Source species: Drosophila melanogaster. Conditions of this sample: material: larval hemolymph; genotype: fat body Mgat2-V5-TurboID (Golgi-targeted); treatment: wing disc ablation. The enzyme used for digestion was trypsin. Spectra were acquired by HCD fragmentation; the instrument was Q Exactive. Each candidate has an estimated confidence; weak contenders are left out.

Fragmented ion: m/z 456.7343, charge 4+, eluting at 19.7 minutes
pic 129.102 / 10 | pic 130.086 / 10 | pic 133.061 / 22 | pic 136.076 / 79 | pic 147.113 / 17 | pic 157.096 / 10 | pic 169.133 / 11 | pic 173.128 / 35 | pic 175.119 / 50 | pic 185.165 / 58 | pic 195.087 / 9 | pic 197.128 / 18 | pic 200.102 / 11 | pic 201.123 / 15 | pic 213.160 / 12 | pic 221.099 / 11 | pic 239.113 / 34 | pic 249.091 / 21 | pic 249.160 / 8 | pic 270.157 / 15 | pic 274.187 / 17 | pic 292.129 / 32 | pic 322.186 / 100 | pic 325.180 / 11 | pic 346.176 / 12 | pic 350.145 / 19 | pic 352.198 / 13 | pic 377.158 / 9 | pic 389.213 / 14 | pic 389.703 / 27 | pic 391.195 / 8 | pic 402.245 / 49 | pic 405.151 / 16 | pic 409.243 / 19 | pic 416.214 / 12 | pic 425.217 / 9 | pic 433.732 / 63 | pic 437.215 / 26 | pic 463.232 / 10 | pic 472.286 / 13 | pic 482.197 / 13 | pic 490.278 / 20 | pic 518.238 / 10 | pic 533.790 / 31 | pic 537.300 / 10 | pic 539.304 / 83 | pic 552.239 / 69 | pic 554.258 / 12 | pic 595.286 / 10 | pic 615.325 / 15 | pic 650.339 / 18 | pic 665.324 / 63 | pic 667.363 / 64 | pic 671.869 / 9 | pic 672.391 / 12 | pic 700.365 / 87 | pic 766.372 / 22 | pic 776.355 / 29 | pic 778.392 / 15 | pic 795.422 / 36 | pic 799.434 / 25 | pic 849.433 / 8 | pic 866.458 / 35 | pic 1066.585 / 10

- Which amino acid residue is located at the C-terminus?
  R, arginine.

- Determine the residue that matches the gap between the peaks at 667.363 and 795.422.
  Observed 128.059, residue mass 128.059, matched to glutamine (Q).

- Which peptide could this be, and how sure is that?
  1. DQTHLYSLAQQHQVR: 99%

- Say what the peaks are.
  imm. Y at 136.08, SL-28 internal at 173.13, y(1) at 175.12, AQ internal at 200.10, SL internal at 201.12, TH internal at 239.11, y(4)^2 at 270.16, y(2) at 274.19, THL internal at 352.20, y(6)-17^2 at 389.70, y(3) at 402.25, y(7)-17^2 at 425.22, y(7)^2 at 433.73, b(4) at 482.20, y(8)^2 at 490.28, y(9)^2 at 533.79, y(4) at 539.30, b(5) at 595.29, y(10)^2 at 615.33, y(5)-17 at 650.34, y(5) at 667.36, y(11)^2 at 671.87, y(6)-17 at 778.39, y(6) at 795.42, y(7)-17 at 849.43, y(7) at 866.46

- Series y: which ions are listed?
  y1, y2, y3, y4, y5, y6, y7, y8, y9, y10 and y11.

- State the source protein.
  Tiggrin (Tig, Q9VMD9), residues 885 to 899.

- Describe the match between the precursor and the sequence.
  The m/z calculates to 456.7341, so the error is +0.4 ppm.

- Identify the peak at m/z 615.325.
  The peak at m/z 615.325 is the ion y(10)^2, which here means the last 10 residues (YSLAQQHQVR), charge 2+.